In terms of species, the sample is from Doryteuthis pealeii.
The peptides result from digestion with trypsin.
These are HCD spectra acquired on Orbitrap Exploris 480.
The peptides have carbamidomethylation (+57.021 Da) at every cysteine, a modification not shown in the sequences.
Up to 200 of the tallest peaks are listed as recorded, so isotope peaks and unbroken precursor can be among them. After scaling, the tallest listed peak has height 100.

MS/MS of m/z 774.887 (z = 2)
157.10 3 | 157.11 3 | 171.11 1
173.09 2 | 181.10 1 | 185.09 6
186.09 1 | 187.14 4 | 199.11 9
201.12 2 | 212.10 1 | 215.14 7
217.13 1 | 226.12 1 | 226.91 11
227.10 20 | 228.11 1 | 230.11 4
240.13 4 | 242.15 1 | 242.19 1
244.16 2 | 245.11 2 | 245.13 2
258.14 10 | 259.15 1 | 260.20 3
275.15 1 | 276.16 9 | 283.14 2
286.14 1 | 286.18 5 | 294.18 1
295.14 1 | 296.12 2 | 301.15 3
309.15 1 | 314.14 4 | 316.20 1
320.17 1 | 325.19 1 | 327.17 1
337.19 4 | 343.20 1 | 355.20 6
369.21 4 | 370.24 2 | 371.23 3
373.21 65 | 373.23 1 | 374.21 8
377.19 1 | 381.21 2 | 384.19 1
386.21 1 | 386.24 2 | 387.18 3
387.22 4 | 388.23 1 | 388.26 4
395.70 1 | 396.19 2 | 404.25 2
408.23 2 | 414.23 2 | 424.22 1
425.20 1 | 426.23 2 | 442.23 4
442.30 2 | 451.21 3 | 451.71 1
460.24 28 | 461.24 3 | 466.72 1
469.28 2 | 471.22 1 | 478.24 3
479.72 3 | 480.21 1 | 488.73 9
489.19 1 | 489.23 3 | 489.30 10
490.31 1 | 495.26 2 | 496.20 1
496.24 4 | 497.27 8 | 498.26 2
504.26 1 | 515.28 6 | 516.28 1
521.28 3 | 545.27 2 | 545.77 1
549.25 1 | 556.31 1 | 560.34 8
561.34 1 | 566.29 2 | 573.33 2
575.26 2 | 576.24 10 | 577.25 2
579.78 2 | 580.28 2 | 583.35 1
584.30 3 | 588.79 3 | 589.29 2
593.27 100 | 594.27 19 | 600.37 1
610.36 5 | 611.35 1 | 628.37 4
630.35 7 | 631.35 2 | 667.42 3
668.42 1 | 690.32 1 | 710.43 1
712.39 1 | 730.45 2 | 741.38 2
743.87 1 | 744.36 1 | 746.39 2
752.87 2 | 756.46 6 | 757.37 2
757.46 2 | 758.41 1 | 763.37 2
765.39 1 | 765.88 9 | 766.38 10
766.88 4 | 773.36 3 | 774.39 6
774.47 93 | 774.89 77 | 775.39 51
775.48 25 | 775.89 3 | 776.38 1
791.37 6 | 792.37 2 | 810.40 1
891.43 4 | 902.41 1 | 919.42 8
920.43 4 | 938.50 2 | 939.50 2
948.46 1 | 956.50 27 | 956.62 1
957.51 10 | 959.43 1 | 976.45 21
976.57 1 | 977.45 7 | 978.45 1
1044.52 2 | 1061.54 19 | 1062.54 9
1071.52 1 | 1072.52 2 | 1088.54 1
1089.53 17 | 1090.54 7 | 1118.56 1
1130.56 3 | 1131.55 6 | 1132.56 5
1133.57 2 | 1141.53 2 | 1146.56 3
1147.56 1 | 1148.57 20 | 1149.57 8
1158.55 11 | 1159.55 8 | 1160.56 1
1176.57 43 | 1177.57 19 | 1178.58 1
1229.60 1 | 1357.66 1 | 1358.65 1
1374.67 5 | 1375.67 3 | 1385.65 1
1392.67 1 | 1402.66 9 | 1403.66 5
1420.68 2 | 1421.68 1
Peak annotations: 276.16 y2 +EK | 373.21 y3 +P | 460.24 y4 +S | 573.33 y5 +L | 630.35 y6 +G | 758.41 y7 +Q | 956.50 y9 +PT | 1229.60 y12 +GTD | 1392.67 y13 +Y | 320.17 b2 +RY | 377.19 b3 +G | 478.24 b4 +T | 593.27 b5 +D | 690.32 b6 +P | 791.37 b7 +T | 396.19 b7^2 | 919.42 b8 +Q | 976.45 b9 +G | 488.73 b9^2 | 1089.53 b10 +L | 545.27 b10^2 | 1176.57 b11 +S | 588.79 b11^2 | 1402.66 b13 +PE | 258.14 y2-18 | 355.20 y3-18 | 442.23 y4-18 | 741.38 y7-17 | 938.50 y9-18 | 1374.67 y13-18 | 575.26 b5-18 | 576.24 b5-17 | 387.18 b7-18^2 | 902.41 b8-17 | 451.21 b8-18^2 | 959.43 b9-17 | 479.72 b9-18^2 | 480.21 b9-17^2 | 1158.55 b11-18 | 579.78 b11-18^2 | 580.28 b11-17^2 | 1385.65 b13-17 | 763.37 a7 | 891.43 a8 | 948.46 a9 | 1061.54 a10 | 1148.57 a11 | 765.88 precursor-18^2 | 766.38 precursor-17^2 | 774.89 precursor^2 | 157.10 internal SP-28 | 171.11 internal GL | 181.10 internal PT-18 | 185.09 internal SP | 186.09 internal QG | 199.11 internal PT | 201.12 internal LS | 212.10 internal TQ-18 | 227.10 internal PE | 230.11 internal TQ | 296.12 internal TDP-18 | 309.15 internal PTQ-18 | 314.14 internal TDP | 327.17 internal PTQ | 384.19 internal PTQG | 386.21 internal QGLS | 497.27 internal PTQGL | 584.30 internal PTQGLS | 228.11 internal PE+i | 259.15 y2-18+i | 374.21 y3+i | 451.71 b8-18^2+i | 461.24 y4+i | 489.23 b9^2+i | 545.77 b10^2+i | 577.25 b5-17+i | 589.29 b11^2+i | 594.27 b5+i | 631.35 y6+i | 766.88 precursor-17^2+i | 775.39 precursor^2+i | 775.89 precursor^2+2i | 792.37 b7+i | 920.43 b8+i | 939.50 y9-18+i | 957.51 y9+i | 977.45 b9+i | 978.45 b9+2i | 1062.54 a10+i | 1090.54 b10+i | 1149.57 a11+i | 1159.55 b11-18+i | 1160.56 b11-18+2i | 1177.57 b11+i | 1178.58 b11+2i | 1375.67 y13-18+i | 1403.66 b13+i
Top hit: RYGTDPTQGLSPEK
Chance of being right: 99%
PTMs: none
Calculated monoisotopic mass: 1547.7580 Da